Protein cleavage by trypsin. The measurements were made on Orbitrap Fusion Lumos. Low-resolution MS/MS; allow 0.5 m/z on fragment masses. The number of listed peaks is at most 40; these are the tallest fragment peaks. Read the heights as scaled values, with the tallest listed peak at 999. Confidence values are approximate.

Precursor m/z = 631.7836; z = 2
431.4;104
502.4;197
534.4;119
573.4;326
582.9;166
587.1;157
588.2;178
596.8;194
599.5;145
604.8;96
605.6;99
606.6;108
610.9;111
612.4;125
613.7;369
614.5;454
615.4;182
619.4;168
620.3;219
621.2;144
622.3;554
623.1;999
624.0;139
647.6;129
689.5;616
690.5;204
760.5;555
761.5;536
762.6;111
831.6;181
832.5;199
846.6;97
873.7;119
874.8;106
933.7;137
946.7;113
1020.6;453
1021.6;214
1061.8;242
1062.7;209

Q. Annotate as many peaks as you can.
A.
431.4	b4
502.4	b5
534.4	y4
623.1	precursor-H2O^2
647.6	y5
832.5	y7
933.7	y8
1020.6	y9
1021.6	y9+i

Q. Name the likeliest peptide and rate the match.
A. NQSTANLEDDR
How sure: 0.99

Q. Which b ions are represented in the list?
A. b4 and b5.

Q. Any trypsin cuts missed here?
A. None were missed.